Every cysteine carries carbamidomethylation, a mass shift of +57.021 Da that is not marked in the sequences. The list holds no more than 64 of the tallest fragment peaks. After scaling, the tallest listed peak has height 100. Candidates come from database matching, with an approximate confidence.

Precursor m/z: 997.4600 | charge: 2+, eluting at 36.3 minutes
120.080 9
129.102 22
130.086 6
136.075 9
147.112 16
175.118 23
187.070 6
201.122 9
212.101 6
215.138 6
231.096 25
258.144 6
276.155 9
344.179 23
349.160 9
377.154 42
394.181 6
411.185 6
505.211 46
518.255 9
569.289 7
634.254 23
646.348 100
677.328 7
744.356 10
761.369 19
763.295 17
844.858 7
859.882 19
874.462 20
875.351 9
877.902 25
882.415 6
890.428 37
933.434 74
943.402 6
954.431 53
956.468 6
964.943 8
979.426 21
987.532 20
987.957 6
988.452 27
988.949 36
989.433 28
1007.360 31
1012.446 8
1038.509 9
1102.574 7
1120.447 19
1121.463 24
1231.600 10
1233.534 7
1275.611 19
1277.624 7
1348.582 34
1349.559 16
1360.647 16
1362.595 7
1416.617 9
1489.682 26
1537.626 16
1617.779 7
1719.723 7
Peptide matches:
* [-17.0265]-QQHQEEEDILDVRDEK | 90%
Modifications: cyclisation to pyroglutamate on the N-terminus | Explained intensity: 61% | Bond coverage: 12 of 15 | Precursor neutral mass: 1992.905 Da
Labelled peaks: 646.348 y5, 933.434 y15-NH3++, 505.211 b4, 377.154 b3, 988.949 precursor-NH3++, 1348.582 b11, 1007.360 b8, 988.452 precursor-H2O++, 1489.682 y12, 877.902 y14++, 634.254 b5, 129.102 y1-H2O, 874.462 y7, 987.532 y8, 859.882 b14++, 1120.447 b9, 761.369 y6, 763.295 b6, 1360.647 y11, 147.112 y1, 1231.600 y10, 744.356 y6-NH3, 276.155 y2, 349.160 a3, 1233.534 b10, 1102.574 y9, 1617.779 y13, 130.086 y1-NH3, 212.101 a2, 258.144 y2-H2O, 394.181 internal QHQ

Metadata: Biological source: Homo sapiens. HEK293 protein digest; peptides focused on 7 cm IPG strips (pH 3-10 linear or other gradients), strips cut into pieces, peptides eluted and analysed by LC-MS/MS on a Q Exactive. The sample: run type: fraction series; strain: HEK293; material: cells; dose: 1 mg peptide; fraction: 01. Proteins were proteolysed with trypsin. The fragments were produced by HCD.